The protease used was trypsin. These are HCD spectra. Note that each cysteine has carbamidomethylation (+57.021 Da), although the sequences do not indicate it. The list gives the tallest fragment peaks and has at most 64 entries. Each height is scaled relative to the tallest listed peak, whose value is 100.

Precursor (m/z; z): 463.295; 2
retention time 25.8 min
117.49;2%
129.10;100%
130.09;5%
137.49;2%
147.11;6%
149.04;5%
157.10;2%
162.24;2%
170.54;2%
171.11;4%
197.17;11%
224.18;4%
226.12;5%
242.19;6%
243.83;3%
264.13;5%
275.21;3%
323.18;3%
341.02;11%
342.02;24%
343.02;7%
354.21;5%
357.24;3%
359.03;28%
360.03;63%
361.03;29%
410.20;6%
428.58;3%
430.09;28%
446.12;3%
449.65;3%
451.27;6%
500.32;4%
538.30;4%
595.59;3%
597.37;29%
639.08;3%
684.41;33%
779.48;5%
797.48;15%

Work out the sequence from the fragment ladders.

The neutral mass of the precursor (m/z 463.295, 2+) is 924.575 Da.

y-ion ladder, read starting at the C-terminus, from H2O plus a proton (19.018):
y1 147.11: +128.09 = K
y2 275.21: +128.10 = K
y4 500.32: +225.11 = a gap that may be P + Q (this step gives no order)
y5 597.37: +97.05 = P
y6 684.41: +87.04 = S
y7 797.48: +113.07 = L/I
Last y -> MH+ (whole peptide): 128.10 = K

b ladder as read from the N-terminus, with a proton (1.007) as the base:
b2 242.19: +241.18 = a gap that may be K + L/I (this step gives no order)
b ion 779.48: +537.29 = residues left unassigned
Delta (MH+ - H2O - last b): 128.09 = K

That gives KLSP[gap 225.11]KK; these steps do not settle the rest. Each L may be isoleucine.

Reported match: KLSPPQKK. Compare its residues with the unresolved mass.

225.11 Da is PQ, whose residues add up to 225.111.
Its calculated mass is 924.576 Da, and the precursor gives 924.575.

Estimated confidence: very strong, 99%
Ion assignments: 147.11 = y1; 275.21 = y2; 500.32 = y4; 597.37 = y5; 684.41 = y6; 797.48 = y7; 242.19 = b2; 779.48 = b7; 129.10 = y1-H2O; 130.09 = y1-NH3; 224.18 = b2-H2O; 354.21 = internal PQK; 410.20 = internal SPPQ; 451.27 = internal PPQK